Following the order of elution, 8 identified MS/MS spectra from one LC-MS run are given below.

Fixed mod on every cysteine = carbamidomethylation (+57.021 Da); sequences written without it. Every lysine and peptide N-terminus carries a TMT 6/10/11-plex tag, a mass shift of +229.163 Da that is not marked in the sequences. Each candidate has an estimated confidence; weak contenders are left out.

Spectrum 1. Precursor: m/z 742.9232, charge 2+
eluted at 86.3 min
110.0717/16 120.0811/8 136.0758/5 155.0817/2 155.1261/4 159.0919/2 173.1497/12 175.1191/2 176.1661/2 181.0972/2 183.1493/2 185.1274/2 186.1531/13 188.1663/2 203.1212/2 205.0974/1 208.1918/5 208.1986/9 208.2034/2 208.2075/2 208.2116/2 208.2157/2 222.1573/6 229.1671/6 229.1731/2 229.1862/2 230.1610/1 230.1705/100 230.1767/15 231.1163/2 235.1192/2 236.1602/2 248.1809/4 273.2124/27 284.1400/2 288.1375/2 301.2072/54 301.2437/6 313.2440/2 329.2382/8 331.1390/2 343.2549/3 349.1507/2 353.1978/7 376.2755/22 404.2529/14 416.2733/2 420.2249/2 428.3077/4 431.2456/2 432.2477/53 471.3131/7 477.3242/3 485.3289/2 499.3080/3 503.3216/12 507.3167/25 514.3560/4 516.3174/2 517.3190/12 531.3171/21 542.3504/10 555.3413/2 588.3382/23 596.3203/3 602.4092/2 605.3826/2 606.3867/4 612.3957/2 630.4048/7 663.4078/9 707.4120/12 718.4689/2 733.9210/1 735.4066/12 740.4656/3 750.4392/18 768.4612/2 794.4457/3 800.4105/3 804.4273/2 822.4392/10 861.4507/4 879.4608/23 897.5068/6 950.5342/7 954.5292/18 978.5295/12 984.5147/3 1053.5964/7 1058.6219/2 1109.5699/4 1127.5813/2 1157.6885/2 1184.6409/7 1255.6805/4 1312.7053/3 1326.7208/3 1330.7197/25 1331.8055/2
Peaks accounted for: y1 +K (376.2755); y2 +M (507.3167); y3 +V (606.3867); y4 +G (663.4078); y5 +S (750.4392); y6 +F (897.5068); y7 +G (954.5292); y8 +V (1053.5964); y9 +M (1184.6409); b1 +A (301.2072); b2 +M (432.2477); b3 +V (531.3171); b4 +G (588.3382); b5 +F (735.4066); b6 +S (822.4392); b7 +G (879.4608); b8 +V (978.5295); b9 +M (1109.5699); b6-H2O (804.4273); b7-H2O (861.4507); a1 (273.2124); a2 (404.2529); a3 (503.3216); a5 (707.4120); a6 (794.4457); a8 (950.5342); precursor-H2O++ (733.9210); int(MV-CO) (203.1212); int(GF) (205.0974); int(MV) (231.1163); int(MVG) (288.1375); int(GFSG) (349.1507); immonium F (120.0811); whole tag (230.1705)
Match: AMVGFSGVMK
Posterior probability: 99%
Elemental formula: C61[13C]8H115N13[15N]2O16S2 | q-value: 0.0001

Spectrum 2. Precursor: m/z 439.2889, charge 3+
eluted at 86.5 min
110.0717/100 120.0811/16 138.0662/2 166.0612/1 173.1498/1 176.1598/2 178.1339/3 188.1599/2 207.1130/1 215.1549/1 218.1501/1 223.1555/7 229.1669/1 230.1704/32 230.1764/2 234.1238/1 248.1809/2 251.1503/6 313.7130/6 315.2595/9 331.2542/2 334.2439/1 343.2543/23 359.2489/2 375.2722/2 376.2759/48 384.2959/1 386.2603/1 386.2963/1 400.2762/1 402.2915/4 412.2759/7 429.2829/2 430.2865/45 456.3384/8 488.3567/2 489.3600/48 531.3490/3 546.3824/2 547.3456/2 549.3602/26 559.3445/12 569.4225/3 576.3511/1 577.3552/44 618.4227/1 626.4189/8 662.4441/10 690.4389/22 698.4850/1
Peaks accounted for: y1 +K (376.2759); y2 +L (489.3600); y3 +H (626.4189); y3++ (313.7130); b1 +I (343.2543); b2 +S (430.2865); b3 +F (577.3552); b4 +L (690.4389); y1-NH3 (359.2489); b2-H2O (412.2759); b3-H2O (559.3445); a1 (315.2595); a2 (402.2915); a3 (549.3602); a4 (662.4441); int(LH-CO) (223.1555); int(LH) (251.1503); immonium H (110.0717); immonium F (120.0811); whole tag (230.1704)
Match: ISFLHLK
Posterior probability: 95%
Elemental formula: C58[13C]8H108N12[15N]2O13 | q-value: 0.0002

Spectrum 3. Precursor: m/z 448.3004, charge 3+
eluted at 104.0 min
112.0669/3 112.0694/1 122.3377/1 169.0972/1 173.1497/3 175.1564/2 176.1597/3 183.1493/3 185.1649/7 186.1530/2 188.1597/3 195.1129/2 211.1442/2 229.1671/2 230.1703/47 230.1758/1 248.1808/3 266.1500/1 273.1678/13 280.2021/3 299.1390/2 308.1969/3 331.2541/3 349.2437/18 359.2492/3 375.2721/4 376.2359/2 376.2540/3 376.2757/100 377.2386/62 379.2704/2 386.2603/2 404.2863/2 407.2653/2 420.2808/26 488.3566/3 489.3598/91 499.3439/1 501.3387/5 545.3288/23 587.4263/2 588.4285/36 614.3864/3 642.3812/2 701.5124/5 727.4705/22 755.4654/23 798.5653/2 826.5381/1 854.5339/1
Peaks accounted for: y1 +K (376.2757); y2 +I (489.3598); y3 +V (588.4285); y4 +L (701.5124); y5 +P (798.5653); b1 +F (377.2386); b3 +AP (545.3288); b4 +P (642.3812); b5 +L (755.4654); b6 +V (854.5339); y1-NH3 (359.2492); a1 (349.2437); a2 (420.2808); a4 (614.3864); a5 (727.4705); a6 (826.5381); int(AP) (169.0972); int(PL-CO) (183.1493); int(PP) (195.1129); int(PL) (211.1442); int(APP) (266.1500); int(PPL) (308.1969); int(PPLV) (407.2653); whole tag (230.1703)
Match: FAPPLVIK
Posterior probability: 99%
Elemental formula: C61[13C]8H113N11[15N]2O13 | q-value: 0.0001

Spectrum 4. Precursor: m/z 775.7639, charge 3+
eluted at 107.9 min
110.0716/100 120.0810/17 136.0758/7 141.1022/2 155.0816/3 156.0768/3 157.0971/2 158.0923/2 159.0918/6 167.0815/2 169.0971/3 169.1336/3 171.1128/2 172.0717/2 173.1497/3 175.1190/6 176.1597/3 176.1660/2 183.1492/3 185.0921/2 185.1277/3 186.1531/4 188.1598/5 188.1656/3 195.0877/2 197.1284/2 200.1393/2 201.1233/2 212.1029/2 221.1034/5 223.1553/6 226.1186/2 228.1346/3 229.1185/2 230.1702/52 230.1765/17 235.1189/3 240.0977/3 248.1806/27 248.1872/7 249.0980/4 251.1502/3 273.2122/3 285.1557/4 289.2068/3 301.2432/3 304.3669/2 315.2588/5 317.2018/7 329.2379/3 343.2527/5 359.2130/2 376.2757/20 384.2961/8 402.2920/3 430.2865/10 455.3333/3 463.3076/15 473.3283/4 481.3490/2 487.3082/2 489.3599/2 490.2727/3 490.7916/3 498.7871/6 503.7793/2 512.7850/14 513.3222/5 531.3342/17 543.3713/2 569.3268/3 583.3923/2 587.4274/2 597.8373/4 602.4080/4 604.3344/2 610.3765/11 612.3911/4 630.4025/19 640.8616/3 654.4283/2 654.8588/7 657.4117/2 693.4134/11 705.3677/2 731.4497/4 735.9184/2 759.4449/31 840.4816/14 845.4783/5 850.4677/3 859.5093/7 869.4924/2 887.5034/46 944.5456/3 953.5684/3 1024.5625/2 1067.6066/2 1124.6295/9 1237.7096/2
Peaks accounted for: y1 +K (376.2757); y2 +S (463.3076); y3 +F (610.3765); b1 +S (317.2018); b2 +I (430.2865); b3 +T (531.3342); b4 +V (630.4025); b5 +E (759.4449); b6 +Q (887.5034); b7 +H (1024.5625); b7++ (512.7850); b8++ +I (569.3268); b9++ +G (597.8373); b10++ +N (654.8588); y2-H2O++ (223.1553); y4-CH4SO (693.4134); y5-CH4SO (840.4816); y6-CH4SO (953.5684); y7-CH4SO (1067.6066); y8-CH4SO (1124.6295); y9-CH4SO (1237.7096); b3-H2O (513.3222); b4-H2O (612.3911); b6-H2O (869.4924); b7-H2O++ (503.7793); a1 (289.2068); a2 (402.2920); a4 (602.4080); a5 (731.4497); a6 (859.5093); int(IG) (171.1128); int(GN) (172.0717); int(NI-CO) (200.1393); int(TV) (201.1233); int(NI) (228.1346); int(VE) (229.1185); int(HI) (251.1502); int(IGN) (285.1557); immonium H (110.0716); immonium F (120.0810); whole tag (230.1702)
Match: SITVEQHIGNIFM(+15.99)FSK
Posterior probability: 99%
Elemental formula: C100[13C]8H171N23[15N]2O29S | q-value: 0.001

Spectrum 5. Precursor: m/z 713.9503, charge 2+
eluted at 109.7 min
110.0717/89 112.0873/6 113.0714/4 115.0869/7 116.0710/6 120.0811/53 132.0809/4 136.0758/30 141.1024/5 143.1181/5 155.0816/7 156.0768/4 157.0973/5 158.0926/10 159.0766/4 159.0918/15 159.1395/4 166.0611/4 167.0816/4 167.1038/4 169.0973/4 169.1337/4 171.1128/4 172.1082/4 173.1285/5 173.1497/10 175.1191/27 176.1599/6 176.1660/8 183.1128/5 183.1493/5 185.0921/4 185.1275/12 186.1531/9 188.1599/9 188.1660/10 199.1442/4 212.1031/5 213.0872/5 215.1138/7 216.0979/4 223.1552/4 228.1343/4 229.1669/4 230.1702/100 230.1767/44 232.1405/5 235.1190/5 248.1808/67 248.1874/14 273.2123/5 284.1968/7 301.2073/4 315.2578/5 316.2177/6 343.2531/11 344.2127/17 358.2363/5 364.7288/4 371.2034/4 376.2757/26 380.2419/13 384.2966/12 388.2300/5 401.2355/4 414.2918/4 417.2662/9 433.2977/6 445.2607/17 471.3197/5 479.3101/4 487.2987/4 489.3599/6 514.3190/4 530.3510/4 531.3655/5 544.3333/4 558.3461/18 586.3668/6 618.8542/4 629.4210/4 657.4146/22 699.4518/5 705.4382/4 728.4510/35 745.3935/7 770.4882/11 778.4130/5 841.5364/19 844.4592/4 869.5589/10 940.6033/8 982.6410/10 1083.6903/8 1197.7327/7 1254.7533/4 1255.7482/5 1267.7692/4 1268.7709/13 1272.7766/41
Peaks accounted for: y1 +R (175.1191); y2 +G (232.1405); y4 +GV (388.2300); y5 +V (487.2987); y6 +V (586.3668); y7 +I (699.4518); y8 +A (770.4882); y9 +V (869.5589); y10 +L (982.6410); y11 +T (1083.6903); b1 +N (344.2127); b2 +T (445.2607); b3 +L (558.3461); b4 +V (657.4146); b5 +A (728.4510); b6 +I (841.5364); b7 +V (940.6033); y1-NH3 (158.0926); y2-NH3 (215.1138); y4-NH3 (371.2034); a1 (316.2177); a2 (417.2662); a3 (530.3510); a4 (629.4210); precursor-NH3++ (705.4382); int(LVA) (284.1968); immonium R-NH3 (112.0873); whole tag (230.1702)
Match: NTLVAIVVGVGR
Posterior probability: 99%
Elemental formula: C61[13C]4H116N17[15N]O17 | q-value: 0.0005

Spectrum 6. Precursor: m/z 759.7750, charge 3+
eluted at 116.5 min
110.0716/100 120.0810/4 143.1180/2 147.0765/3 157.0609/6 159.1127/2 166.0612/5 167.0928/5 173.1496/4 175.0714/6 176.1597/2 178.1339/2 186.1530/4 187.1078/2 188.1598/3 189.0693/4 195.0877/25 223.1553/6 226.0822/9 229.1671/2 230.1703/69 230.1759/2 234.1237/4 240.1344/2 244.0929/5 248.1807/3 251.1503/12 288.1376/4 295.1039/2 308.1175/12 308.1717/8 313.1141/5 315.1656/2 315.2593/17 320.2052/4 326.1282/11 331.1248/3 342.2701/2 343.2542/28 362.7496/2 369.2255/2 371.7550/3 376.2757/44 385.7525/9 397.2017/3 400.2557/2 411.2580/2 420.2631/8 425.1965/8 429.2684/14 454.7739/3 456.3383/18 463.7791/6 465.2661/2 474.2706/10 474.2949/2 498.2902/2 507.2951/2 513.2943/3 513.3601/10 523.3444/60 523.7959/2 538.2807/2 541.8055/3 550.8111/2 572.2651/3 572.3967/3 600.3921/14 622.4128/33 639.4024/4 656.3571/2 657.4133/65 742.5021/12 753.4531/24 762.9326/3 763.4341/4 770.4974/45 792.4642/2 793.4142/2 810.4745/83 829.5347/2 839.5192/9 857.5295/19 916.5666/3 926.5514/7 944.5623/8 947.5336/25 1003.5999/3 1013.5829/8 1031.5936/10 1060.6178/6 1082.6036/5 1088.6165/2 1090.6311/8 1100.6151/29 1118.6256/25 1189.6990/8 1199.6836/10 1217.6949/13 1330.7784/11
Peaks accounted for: y1 +K (376.2757); y2 +F (523.3444); y3 +V (622.4128); y4 +M (753.4531); y5 +G (810.4745); y6 +H (947.5336); y6++ (474.2706); y7 +L (1060.6178); b1 +I (343.2542); b2 +L (456.3383); b3 +G (513.3601); b4 +S (600.3921); b5 +G (657.4133); b6 +I (770.4974); b7 +S (857.5295); b8 +S (944.5623); b9 +S (1031.5936); b10 +S (1118.6256); b11 +V (1217.6949); b12 +L (1330.7784); b14++ +HG (762.9326); b5-H2O (639.4024); b7-H2O (839.5192); b8-H2O (926.5514); b9-H2O (1013.5829); b10-H2O (1100.6151); b11-H2O (1199.6836); a1 (315.2593); a4 (572.3967); a6 (742.5021); a7 (829.5347); a8 (916.5666); a9 (1003.5999); a10 (1090.6311); a11 (1189.6990); int(SS-CO) (147.0765); int(SS-H2O) (157.0609); int(SV-CO) (159.1127); int(HG-CO) (167.0928); int(SS) (175.0714); int(SV) (187.1078); int(GM) (189.0693); int(HG) (195.0877); int(LH-CO) (223.1553); int(LH) (251.1503); int(GMV) (288.1376); int(LHG) (308.1717); int(LGSG) (315.1656); int(HGM) (326.1282); int(HGMV) (425.1965); immonium H (110.0716); immonium F (120.0810); whole tag (230.1703); b14++ M+1 (763.4341)
Match: ILGSGISSSSVLHGMVFK
Posterior probability: 99%
Elemental formula: C97[13C]8H175N23[15N]2O28S | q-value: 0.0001

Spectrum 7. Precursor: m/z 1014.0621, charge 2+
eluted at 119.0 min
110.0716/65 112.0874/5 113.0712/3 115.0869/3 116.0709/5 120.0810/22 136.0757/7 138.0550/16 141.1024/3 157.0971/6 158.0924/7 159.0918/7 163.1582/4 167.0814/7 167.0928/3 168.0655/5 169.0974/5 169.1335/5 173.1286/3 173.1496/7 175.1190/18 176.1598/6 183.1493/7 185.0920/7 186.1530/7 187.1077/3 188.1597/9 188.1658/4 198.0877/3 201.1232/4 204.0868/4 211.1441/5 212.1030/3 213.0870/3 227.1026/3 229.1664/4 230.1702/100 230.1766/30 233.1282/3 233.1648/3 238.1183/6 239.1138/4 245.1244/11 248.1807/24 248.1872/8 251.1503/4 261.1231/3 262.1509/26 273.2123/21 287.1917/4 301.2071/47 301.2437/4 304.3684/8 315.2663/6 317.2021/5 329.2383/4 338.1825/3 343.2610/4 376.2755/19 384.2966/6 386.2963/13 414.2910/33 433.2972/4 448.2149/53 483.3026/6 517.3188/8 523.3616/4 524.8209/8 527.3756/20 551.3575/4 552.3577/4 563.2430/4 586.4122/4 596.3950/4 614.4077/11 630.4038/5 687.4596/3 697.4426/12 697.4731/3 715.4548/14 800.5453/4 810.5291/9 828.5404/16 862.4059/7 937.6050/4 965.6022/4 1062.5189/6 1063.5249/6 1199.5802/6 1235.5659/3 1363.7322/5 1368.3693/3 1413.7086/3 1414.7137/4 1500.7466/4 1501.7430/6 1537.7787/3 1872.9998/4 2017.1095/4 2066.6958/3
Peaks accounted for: y1 +R (175.1190); y2 +S (262.1509); y4 +GE (448.2149); y5 +D (563.2430); y7 +LW (862.4059); y9 +TV (1062.5189); y10 +H (1199.5802); y12 +TL (1413.7086); y13 +S (1500.7466); b1 +A (301.2071); b2 +L (414.2910); b3 +L (527.3756); b4 +S (614.4077); b5 +T (715.4548); b6 +L (828.5404); b7 +H (965.6022); y1-NH3 (158.0924); y2-NH3 (245.1244); b4-H2O (596.3950); b5-H2O (697.4426); b6-H2O (810.5291); b8-H2O++ (524.8209); a1 (273.2123); a2 (386.2963); a4 (586.4122); a5 (687.4596); a6 (800.5453); a7 (937.6050); int(LS-CO) (173.1286); int(LS) (201.1232); int(HT) (239.1138); int(LH) (251.1503); int(HTV) (338.1825); immonium H (110.0716); immonium R-NH3 (112.0874); immonium W (159.0918); whole tag (230.1702); y9 M+1 (1063.5249); y12 M+1 (1414.7137); y13 M+1 (1501.7430)
Match: ALLSTLHTVLWDGESR
Posterior probability: 99%
Elemental formula: C88[13C]4H148N23[15N]O27 | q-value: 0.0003

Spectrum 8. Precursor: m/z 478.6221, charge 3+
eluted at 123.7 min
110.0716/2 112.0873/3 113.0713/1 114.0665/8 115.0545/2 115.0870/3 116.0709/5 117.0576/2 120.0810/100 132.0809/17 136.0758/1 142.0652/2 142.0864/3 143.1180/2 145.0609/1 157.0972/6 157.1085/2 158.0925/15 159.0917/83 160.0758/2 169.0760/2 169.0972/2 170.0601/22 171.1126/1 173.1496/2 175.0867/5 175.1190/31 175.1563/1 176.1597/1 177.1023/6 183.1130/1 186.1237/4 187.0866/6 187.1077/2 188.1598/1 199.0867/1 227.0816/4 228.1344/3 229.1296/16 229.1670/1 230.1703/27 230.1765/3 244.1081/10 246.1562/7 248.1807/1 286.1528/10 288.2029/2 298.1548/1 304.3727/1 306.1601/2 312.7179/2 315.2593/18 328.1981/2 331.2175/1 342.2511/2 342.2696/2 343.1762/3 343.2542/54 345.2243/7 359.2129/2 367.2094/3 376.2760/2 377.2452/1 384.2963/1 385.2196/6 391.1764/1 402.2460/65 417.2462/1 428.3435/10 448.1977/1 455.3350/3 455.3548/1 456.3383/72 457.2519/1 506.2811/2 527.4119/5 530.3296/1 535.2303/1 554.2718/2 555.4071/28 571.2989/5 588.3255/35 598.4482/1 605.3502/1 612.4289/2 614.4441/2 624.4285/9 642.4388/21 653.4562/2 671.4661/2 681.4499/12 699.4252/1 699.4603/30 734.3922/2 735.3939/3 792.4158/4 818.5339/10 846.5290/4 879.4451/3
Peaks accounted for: y1 +R (175.1190); y2 +A (246.1562); y3 +V (345.2243); y4 +G (402.2460); y5 +W (588.3255); y6 +F (735.3939); y7 +G (792.4158); y8 +S (879.4451); b1 +L (343.2542); b2 +L (456.3383); b3 +V (555.4071); b4 +S (642.4388); b5 +G (699.4603); b6 +F (846.5290); y1-H2O (157.1085); y1-NH3 (158.0925); y2-NH3 (229.1296); y3-NH3 (328.1981); y4-NH3 (385.2196); y5-NH3 (571.2989); y5-NH3++ (286.1528); b4-H2O (624.4285); b5-H2O (681.4499); a1 (315.2593); a2 (428.3435); a3 (527.4119); a4 (614.4441); a5 (671.4661); a6 (818.5339); int(VA-CO) (143.1180); int(SG) (145.0609); int(GV) (157.0972); int(VS-H2O) (169.0972); int(VA) (171.1126); int(VS) (187.1077); int(GVA) (228.1344); int(WG) (244.1081); int(WGV) (343.1762); int(GFW) (391.1764); int(GFWG) (448.1977); immonium R-NH3 (112.0873); immonium F (120.0810); immonium W (159.0917); whole tag (230.1703)
Match: LLVSGFWGVAR
Posterior probability: 99%
Elemental formula: C66[13C]4H109N16[15N]O15 | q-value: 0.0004

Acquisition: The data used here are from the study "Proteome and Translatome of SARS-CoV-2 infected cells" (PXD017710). Sampled organism(s): Homo sapiens. Experimental condition: run type: fraction series; material: cells; fraction: 8. For digestion, trypsin was used. Acquisition: HCD on Q Exactive HF.